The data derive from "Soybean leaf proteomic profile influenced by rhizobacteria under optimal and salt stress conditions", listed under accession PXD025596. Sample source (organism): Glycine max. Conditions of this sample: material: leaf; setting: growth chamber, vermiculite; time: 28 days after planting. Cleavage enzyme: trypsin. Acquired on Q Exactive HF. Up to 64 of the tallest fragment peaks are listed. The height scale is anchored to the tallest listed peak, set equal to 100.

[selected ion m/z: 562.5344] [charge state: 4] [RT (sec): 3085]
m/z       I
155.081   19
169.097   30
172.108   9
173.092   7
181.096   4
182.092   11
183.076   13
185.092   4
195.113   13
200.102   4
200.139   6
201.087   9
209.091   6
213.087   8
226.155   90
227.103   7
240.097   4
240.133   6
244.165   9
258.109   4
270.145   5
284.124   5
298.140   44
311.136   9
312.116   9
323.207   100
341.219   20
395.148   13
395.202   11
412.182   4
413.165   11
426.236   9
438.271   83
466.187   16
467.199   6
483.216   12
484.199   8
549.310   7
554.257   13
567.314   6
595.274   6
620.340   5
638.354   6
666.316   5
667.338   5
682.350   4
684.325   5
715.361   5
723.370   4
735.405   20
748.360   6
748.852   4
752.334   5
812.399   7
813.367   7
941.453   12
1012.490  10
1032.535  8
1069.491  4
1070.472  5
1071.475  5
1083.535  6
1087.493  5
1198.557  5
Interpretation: QAETAAKEEEKPAEPAEPPKP
How sure: 90%
Modified residues: none
Monoisotopic mass: 2246.1067 Da
Share of listed intensity explained: 67%
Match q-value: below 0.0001
Protein: Developmentally-regulated plasma membrane polypeptide (LOC100499895, C6SXW7)
Location: 187-207
Protein's organism: Glycine max
Neutral mass: 2246.108 Da
Order not shown by the fragments: Q1-A2, E3-E10, P12-E14, K20-P21
Fragment assignments:
323.207,y3-H2O
226.155,y2-H2O
438.271,y4
298.140,PAE internal
735.405,y7
341.219,y3
554.257,b6-H2O
183.076,b2-NH3
483.216,b5-H2O
413.165,b4-NH3
182.092,b2-H2O
244.165,y2
426.236,EKPA internal
311.136,b3-H2O
312.116,b3-NH3
172.108,a2
1032.535,y10
484.199,b5-NH3
549.310,y5-H2O
595.274,PAEPAE internal
638.354,y6
567.314,y5
1087.493,b10
1071.475,b10-NH3 isotope
620.340,y6-H2O
1070.472,b10-NH3
1198.557,b11-NH3
682.350,b7-H2O
200.102,b2
1069.491,b10-H2O
412.182,b4-H2O